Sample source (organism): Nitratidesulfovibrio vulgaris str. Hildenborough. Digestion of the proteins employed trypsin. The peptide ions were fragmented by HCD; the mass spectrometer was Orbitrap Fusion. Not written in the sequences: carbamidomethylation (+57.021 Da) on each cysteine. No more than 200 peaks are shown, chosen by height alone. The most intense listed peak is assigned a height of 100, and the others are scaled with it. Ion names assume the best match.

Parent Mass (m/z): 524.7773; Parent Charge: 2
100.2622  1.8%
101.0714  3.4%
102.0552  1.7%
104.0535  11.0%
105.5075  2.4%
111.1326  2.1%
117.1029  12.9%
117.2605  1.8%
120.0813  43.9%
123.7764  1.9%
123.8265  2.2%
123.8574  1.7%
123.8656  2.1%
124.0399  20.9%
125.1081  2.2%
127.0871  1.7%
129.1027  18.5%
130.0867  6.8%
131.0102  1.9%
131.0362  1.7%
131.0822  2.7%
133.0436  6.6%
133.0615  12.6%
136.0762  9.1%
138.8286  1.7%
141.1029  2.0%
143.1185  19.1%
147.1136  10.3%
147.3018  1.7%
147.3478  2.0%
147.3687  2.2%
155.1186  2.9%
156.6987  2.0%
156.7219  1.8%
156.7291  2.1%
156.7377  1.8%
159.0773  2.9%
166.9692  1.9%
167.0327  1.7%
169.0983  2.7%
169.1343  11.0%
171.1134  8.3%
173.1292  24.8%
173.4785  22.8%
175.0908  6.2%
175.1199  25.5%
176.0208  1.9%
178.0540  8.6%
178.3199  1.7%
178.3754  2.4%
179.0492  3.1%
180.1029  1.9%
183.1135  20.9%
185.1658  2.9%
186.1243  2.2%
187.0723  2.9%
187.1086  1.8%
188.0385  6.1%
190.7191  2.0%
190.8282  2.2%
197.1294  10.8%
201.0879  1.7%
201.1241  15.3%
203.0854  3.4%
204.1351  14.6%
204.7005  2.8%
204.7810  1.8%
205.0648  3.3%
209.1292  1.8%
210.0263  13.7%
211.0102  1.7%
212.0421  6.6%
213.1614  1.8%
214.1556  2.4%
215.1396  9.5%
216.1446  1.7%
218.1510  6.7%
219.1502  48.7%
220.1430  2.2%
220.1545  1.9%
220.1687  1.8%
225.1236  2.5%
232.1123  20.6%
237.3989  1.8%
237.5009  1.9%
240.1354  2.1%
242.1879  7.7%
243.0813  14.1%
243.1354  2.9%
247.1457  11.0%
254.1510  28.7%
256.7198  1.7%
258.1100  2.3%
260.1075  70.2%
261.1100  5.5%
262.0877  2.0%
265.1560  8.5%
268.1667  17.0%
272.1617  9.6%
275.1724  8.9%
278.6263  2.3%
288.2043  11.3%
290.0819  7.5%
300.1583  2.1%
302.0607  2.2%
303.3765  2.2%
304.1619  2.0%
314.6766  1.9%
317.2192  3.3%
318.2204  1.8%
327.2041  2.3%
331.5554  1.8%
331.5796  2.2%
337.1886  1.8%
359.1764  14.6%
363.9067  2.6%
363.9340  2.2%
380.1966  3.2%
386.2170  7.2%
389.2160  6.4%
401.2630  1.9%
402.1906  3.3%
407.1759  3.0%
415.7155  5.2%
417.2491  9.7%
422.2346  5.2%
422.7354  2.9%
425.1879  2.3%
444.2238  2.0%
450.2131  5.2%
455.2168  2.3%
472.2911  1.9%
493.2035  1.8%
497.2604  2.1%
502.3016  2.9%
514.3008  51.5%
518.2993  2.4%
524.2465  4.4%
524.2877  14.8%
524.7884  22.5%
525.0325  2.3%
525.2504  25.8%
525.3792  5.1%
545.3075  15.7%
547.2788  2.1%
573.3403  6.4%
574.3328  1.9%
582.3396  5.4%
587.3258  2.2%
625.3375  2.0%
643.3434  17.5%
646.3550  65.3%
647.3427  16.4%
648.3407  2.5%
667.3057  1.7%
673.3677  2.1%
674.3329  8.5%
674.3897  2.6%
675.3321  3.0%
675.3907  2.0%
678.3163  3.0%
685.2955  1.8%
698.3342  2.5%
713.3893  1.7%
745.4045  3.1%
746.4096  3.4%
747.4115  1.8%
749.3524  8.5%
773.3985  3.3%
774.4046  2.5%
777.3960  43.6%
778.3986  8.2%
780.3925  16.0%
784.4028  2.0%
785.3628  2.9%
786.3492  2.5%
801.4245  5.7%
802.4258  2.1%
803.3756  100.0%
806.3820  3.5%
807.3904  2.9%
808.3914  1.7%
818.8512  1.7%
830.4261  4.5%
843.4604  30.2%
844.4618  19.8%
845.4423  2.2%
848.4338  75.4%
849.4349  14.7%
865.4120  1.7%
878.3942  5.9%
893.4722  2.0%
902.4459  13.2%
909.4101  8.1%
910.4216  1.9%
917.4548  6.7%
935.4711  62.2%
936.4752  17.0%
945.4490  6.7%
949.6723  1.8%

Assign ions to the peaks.
101.0714 imm. Q, 102.0552 imm. E, 104.0535 imm. M, 173.1292 a2+, 175.1199 y1+, 183.1135 b2-H2O+, 201.1241 b2+, 254.1510 b3-H2O+, 272.1617 b3+, 288.2043 y2+, 314.6766 y5-H2O++, 380.1966 y6-H2O++, 415.7155 y7-H2O++, 417.2491 y3+, 545.3075 y4+, 646.3550 y5+, 777.3960 y6+, 778.3986 y6+ isotope, 830.4261 y7-H2O+, 848.4338 y7+, 849.4349 y7+ isotope, 917.4548 y8-H2O+, 935.4711 y8+, 936.4752 y8+ isotope

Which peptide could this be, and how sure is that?
LSAMTQELR
ID confidence: almost certain, 99%